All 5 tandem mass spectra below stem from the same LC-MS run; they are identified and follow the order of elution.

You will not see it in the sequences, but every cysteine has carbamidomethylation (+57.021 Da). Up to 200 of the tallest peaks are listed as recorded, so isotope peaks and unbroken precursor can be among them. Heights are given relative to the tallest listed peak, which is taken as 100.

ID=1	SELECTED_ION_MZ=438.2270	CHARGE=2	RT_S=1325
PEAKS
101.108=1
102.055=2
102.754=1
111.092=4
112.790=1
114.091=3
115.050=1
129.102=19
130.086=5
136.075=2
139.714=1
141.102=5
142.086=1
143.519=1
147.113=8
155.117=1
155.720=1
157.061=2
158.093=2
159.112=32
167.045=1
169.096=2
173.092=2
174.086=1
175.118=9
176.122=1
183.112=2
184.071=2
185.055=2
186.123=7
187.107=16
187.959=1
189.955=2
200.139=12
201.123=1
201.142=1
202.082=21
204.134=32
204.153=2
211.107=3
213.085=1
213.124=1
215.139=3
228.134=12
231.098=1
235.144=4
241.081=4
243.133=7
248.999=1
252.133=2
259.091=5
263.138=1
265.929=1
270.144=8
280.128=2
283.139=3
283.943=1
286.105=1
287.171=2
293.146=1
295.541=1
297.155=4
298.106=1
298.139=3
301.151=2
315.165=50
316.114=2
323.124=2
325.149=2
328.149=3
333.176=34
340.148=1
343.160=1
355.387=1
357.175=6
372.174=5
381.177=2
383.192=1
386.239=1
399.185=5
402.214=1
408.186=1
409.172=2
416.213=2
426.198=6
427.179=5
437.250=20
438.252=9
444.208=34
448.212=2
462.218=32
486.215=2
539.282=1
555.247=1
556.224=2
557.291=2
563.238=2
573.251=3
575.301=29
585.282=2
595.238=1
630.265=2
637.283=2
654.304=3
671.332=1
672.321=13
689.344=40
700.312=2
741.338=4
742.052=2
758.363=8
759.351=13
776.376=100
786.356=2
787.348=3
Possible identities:
1) VSNLEEGK (confidence 99%)
Mods: none; Molecular formula: C36H62N10O15; Order taken from the database: none
Peak labels: 101.108 = imm K; 102.055 = imm E; 129.102 = y1-18; 130.086 = y1-17; 147.113 = y1; 159.112 = a2; 169.096 = b2-18; 174.086 = int(SN-28); 184.071 = int(SN-18); 186.123 = y2-18; 187.107 = b2; 200.139 = int(NL-28); 201.142 = int(NL-28) 13C; 202.082 = int(SN); 204.134 = y2; 215.139 = int(LE-28); 228.134 = int(NL); 231.098 = int(EE-28); 241.081 = int(EE-18); 243.133 = int(LE); 259.091 = int(EE); 283.139 = b3-18; 301.151 = b3; 315.165 = y3-18; 316.114 = int(EEG); 333.176 = y3; 357.175 = int(NLE); 372.174 = int(LEE); 444.208 = y4-18; 462.218 = y4; 486.215 = int(NLEE); 557.291 = y5-18; 575.301 = y5; 654.304 = b6-18; 671.332 = y6-18; 672.321 = b6; 689.344 = y6; 758.363 = y7-18; 759.351 = y7-17; 776.376 = y7

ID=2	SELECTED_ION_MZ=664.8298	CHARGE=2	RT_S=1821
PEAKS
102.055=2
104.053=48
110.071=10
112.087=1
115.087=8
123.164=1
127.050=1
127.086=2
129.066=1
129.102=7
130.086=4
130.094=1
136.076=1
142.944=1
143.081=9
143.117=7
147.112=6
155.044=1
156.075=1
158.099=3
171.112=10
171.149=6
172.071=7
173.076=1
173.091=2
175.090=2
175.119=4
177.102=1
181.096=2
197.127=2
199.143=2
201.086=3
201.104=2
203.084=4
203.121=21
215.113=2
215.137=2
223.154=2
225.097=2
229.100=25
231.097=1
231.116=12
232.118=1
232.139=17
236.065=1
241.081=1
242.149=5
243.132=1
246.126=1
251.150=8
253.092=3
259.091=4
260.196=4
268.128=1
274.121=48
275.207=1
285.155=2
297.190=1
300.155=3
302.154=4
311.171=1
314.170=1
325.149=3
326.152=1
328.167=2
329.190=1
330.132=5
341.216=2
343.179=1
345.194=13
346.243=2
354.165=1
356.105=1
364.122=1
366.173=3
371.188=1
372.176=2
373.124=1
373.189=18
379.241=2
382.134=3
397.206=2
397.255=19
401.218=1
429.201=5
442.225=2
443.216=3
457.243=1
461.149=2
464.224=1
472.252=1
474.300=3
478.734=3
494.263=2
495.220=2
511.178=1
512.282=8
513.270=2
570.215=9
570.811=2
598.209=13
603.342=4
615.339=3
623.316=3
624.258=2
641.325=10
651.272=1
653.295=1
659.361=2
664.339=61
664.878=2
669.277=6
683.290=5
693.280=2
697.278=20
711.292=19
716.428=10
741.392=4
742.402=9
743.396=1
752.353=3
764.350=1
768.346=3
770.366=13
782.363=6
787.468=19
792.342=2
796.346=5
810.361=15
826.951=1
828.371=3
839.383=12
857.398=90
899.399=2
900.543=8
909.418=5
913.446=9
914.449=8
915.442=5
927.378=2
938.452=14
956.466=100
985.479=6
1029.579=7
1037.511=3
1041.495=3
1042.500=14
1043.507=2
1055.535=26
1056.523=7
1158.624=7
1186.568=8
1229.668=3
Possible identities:
1) AAMVVSEEDHLK (confidence 99%)
Mods: none; Molecular formula: C56H93N15O20S; Order taken from the database: none
Peak labels: 102.055 = imm E; 104.053 = imm M; 110.071 = imm H; 115.087 = a2; 129.102 = y1-18; 130.086 = y1-17; 143.081 = b2; 147.112 = y1; 171.149 = int(VV-28); 175.090 = int(AM-28); 199.143 = int(VV); 203.084 = int(AM); 203.121 = int(MV-28); 223.154 = int(HL-28); 225.097 = int(DH-28); 231.097 = int(EE-28); 231.116 = int(MV); 232.118 = int(MV) 13C; 241.081 = int(EE-18); 246.126 = a3; 251.150 = int(HL); 253.092 = int(DH); 259.091 = int(EE); 260.196 = y2; 274.121 = b3; 302.154 = int(AMV); 345.194 = a4; 364.122 = int(EDH-18); 366.173 = int(DHL); 373.189 = b4; 379.241 = y3-18; 382.134 = int(EDH); 397.255 = y3; 401.218 = int(AMVV); 429.201 = y7^2; 461.149 = int(SEED); 478.734 = y8^2; 495.220 = int(EDHL); 511.178 = int(EEDH); 512.282 = y4; 623.316 = y5-18; 641.325 = y5; 752.353 = y6-18; 770.366 = y6; 839.383 = y7-18; 857.398 = y7; 938.452 = y8-18; 956.466 = y8; 1055.535 = y9; 1186.568 = y10
Probably mixed in: VAEELALEQAKK [z=2] - 171.112 = b2; 275.207 = y2; 300.155 = b3; 346.243 = y3; 474.300 = y4; 603.342 = y5; 716.428 = y6; 787.468 = y7; 900.543 = y8; 1229.668 = y11

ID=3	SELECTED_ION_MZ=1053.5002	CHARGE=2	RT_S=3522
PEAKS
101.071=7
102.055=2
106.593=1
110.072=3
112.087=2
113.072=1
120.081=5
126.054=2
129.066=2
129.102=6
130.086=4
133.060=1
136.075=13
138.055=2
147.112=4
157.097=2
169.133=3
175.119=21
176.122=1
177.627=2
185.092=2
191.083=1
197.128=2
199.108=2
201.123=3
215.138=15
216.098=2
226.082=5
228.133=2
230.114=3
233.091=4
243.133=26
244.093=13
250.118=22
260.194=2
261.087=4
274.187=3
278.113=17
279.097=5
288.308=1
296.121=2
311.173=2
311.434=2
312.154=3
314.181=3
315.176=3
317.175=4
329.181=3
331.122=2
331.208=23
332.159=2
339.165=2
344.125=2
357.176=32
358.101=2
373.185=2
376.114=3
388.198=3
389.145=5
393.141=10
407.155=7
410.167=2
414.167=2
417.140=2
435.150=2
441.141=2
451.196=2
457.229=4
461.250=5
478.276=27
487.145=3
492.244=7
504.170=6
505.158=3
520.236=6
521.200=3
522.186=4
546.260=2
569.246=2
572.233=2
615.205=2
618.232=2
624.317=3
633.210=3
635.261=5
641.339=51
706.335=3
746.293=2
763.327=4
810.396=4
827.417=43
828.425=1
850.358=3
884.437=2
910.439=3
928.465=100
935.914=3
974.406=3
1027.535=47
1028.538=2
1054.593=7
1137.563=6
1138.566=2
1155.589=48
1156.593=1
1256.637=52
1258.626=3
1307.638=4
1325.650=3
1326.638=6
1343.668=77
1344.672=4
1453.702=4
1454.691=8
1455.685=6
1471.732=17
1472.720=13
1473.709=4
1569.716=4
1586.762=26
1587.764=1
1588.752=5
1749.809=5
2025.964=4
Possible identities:
1) IENYDQSTQVTWYFGVR (confidence 99%)
Mods: none; Molecular formula: C96H136N24O30; Order taken from the database: I1-E2
Peak labels: 101.071 = imm Q; 102.055 = imm E; 112.087 = imm R-17; 120.081 = imm F; 129.102 = int(GV-28); 136.075 = imm Y; 157.097 = int(GV); 175.119 = y1; 176.122 = y1 13C; 201.123 = int(VT); 215.138 = a2; 216.098 = int(QS); 226.082 = int(EN-18); 228.133 = int(QV); 230.114 = int(TQ); 243.133 = b2; 244.093 = int(EN); 250.118 = int(NY-28); 274.187 = y2; 278.113 = int(NY); 279.097 = int(YD); 314.181 = y3-17; 329.181 = a3; 331.122 = int(DQS); 331.208 = y3; 339.165 = b3-18; 357.176 = b3; 389.145 = int(ENY-18); 393.141 = int(NYD); 407.155 = int(ENY); 451.196 = int(TWY); 461.250 = y4-17; 478.276 = y4; 492.244 = a4; 520.236 = b4; 521.200 = int(NYDQ); 618.232 = b5-17; 624.317 = y5-17; 635.261 = b5; 641.339 = y5; 746.293 = b6-17; 763.327 = b6; 810.396 = y6-17; 827.417 = y6; 828.425 = y6 13C; 850.358 = b7; 928.465 = y7; 1027.535 = y8; 1028.538 = y8 13C; 1155.589 = y9; 1156.593 = y9 13C; 1256.637 = y10; 1325.650 = y11-18; 1326.638 = y11-17; 1343.668 = y11; 1344.672 = y11 13C; 1454.691 = y12-17; 1455.685 = y12-17 13C; 1471.732 = y12; 1569.716 = y13-17; 1586.762 = y13; 1587.764 = y13 13C; 1749.809 = y14

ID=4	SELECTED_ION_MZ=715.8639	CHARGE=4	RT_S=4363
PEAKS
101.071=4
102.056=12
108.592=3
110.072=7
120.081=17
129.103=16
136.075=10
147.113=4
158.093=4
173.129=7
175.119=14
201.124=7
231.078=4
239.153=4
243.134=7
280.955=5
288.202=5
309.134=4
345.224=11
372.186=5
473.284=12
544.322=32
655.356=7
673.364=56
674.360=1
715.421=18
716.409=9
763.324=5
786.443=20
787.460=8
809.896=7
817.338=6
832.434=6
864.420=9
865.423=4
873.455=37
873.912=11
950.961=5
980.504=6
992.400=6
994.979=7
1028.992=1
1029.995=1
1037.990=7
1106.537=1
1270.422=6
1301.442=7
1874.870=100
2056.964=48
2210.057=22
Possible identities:
1) KQDFDENDILRELEELSLEAQGIR (confidence 90%)
Mods: none; Molecular formula: C122H198N34O45; Order taken from the database: K1-D3, F4-E6, N7-D8, I9-E15, L16-S17
Peak labels: 101.071 = imm Q; 102.056 = imm E; 120.081 = imm F; 158.093 = y1-17; 173.129 = int(LS-28); 175.119 = y1; 201.124 = int(LS); 239.153 = b2-18; 243.134 = int(EL); 288.202 = y2; 309.134 = b5-17^2; 345.224 = y3; 372.186 = b3; 473.284 = y4; 544.322 = y5; 655.356 = y6-18; 673.364 = y6; 763.324 = b6; 786.443 = y7; 864.420 = b14-18^2; 992.400 = b8; 1028.992 = b17-18^2; 1037.990 = b17^2; 1874.870 = b15; 2056.964 = b17-18

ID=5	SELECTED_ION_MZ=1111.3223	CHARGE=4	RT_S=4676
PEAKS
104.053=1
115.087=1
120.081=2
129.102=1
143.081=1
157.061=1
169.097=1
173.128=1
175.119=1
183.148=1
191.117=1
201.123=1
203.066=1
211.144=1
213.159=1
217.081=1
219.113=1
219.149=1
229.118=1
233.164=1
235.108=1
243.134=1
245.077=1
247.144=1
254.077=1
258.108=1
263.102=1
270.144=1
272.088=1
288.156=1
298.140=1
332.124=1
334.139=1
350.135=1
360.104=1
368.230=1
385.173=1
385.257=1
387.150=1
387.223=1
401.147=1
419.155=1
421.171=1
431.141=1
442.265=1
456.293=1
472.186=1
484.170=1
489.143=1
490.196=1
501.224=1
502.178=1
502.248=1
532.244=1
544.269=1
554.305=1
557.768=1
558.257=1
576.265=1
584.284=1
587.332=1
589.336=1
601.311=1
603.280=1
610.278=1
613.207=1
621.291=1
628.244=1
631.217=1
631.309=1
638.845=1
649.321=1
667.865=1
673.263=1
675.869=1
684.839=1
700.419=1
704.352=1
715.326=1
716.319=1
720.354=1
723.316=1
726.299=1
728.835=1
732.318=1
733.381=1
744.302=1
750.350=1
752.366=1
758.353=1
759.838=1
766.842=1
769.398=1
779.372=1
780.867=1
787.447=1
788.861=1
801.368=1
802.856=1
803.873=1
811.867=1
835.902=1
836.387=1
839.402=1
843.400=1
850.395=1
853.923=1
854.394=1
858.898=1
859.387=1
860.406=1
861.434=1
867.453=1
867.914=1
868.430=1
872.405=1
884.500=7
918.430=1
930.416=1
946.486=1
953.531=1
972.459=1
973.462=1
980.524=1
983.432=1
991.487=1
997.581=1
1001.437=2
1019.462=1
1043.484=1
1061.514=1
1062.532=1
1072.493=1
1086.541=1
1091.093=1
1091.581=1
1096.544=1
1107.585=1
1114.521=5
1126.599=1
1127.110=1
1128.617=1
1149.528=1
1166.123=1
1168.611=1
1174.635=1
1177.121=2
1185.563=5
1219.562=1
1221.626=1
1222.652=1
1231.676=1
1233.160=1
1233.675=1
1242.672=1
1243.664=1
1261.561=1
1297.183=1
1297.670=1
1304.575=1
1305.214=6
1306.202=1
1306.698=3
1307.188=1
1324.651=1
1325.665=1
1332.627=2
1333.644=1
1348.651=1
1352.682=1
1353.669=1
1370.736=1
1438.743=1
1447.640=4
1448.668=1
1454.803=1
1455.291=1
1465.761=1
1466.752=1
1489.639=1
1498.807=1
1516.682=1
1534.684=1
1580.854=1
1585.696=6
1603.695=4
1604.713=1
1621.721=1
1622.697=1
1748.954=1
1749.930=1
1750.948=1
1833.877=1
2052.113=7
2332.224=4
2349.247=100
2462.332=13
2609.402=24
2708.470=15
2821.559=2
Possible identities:
1) AADEDELKEIAFDSSLVFIPAEFRPAPLQNMLPSLMAPLR (confidence 90%)
Mods: none; Molecular formula: C201H317N49O60S2; Order taken from the database: K8-E9, D13-S14, F23-R24, P25-A26, P27-Q29, P38-L39
Peak labels: 104.053 = imm M; 115.087 = a2; 120.081 = imm F; 143.081 = b2; 169.097 = int(PA); 173.128 = int(SL-28); 175.119 = y1; 183.148 = int(IP-28); 191.117 = int(AF-28); 201.123 = int(SL); 203.066 = int(DS); 211.144 = int(IP); 213.159 = int(LV); 217.081 = int(DE-28); 219.113 = int(AF); 219.149 = int(VF-28); 235.108 = int(FD-28); 243.134 = int(EL); 245.077 = int(DE); 247.144 = int(VF); 258.108 = b3; 263.102 = int(FD); 270.144 = int(SSL-18); 288.156 = int(SSL); 298.140 = int(PAE); 332.124 = int(FDS-18); 334.139 = int(AFD); 350.135 = int(FDS); 360.104 = int(DED); 368.230 = y3-17; 385.257 = y3; 387.150 = b4; 387.223 = int(SSLV); 421.171 = int(AFDS); 431.141 = int(ADED); 442.265 = int(KEIA); 456.293 = y4; 484.170 = b5-18; 489.143 = int(DEDE); 501.224 = b9^2; 502.178 = b5; 557.768 = b10^2; 584.284 = int(PLQNM); 587.332 = y5; 601.311 = int(PAEFR); 613.207 = b6-18; 631.217 = b6; 700.419 = y6; 715.326 = b13-18^2; 726.299 = b7-18; 744.302 = b7; 787.447 = y7; 802.856 = b15-17^2; 854.394 = b8-18; 858.898 = b16-18^2; 859.387 = b16-17^2; 884.500 = y8; 983.432 = b9-18; 997.581 = y9; 1001.437 = b9; 1091.093 = y19^2; 1114.521 = b10; 1126.599 = y20^2; 1127.110 = y20^2 13C; 1128.617 = y10; 1166.123 = y21-18^2; 1185.563 = b11; 1231.676 = y22^2; 1242.672 = y11; 1305.214 = y23^2; 1332.627 = b12; 1454.803 = y26^2; 1516.682 = b14-18; 1534.684 = b14; 1580.854 = y14; 1603.695 = b15-18; 1621.721 = b15; 1748.954 = y16; 1833.877 = b17; 2052.113 = y18; 2332.224 = y21-17; 2349.247 = y21; 2462.332 = y22; 2609.402 = y23; 2708.470 = y24; 2821.559 = y25

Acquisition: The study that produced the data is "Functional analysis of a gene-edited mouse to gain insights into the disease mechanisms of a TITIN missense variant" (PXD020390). The material is from Mus musculus. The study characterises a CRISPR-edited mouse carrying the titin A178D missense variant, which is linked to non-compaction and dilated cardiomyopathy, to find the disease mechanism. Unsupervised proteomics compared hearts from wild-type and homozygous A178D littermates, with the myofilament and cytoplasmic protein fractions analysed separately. Heart proteins fractionated into myofilament and cytoplasmic fractions; digestion on S-Trap 96-well plates following the manufacturer's protocol; LC-MS/MS on a Q Exactive. Sample details: material: heart. The enzyme used for digestion was trypsin. The measurements were made on Q Exactive.